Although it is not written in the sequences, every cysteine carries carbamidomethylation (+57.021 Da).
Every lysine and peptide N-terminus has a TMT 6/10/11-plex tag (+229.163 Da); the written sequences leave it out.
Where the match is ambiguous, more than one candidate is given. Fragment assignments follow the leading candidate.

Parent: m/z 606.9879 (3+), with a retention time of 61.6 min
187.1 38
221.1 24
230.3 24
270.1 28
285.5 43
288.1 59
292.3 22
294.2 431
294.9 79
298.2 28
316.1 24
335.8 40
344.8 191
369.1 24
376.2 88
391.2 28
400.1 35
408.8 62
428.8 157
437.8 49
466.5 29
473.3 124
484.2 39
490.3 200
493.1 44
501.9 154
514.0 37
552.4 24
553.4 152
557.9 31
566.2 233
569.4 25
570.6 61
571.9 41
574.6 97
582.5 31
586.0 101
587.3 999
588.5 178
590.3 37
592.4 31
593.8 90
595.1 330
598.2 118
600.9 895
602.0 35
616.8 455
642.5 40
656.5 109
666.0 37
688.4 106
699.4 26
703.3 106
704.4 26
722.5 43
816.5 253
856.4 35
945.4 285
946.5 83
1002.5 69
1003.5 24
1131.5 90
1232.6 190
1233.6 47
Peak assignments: 376.2 y(1)+, 490.3 y(2)+, 587.3 y(3)+, 294.2 y(3)++, 688.4 y(4)+, 344.8 y(4)++, 437.8 y(6)++, 703.3 b(4)+, 816.5 b(5)+, 945.4 b(6)+, 1002.5 b(7)+, 501.9 b(7)++, 1131.5 b(8)+, 566.2 b(8)++, 1232.6 b(9)+, 616.8 b(9)++, 569.4 y(3)-H2O+, 428.8 y(6)-H2O++, 656.5 b(10)-H2O++, 473.3 b(6)++ or y(2)-NH3+, 600.9 precursor-H2O+++, 704.4 b(4)+ isotope, 946.5 b(6)+ isotope, 1233.6 b(9)+ isotope
Peptide: QSEELEGETPNK
Confidence in the match: confident
Modifications: only the fixed ones; Chemical formula: C71[13C]8H129N17[15N]2O29; Calculated mass: 1817.9413 Da; Bonds covered: 8 of 11; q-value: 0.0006; Order taken from the database: Q1-E4

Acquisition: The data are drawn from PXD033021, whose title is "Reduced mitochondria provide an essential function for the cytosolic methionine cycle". The sample was sourced from Paratrimastix pyriformis. Recorded for this sample: material: cells; tmt channels: differential centrifugation subcellular fractions (LOPIT). Proteins were cut into peptides with trypsin. Acquisition details: instrument Orbitrap Fusion, fragmentation CID. Fragments were measured at unit resolution, so match them within 0.5 m/z.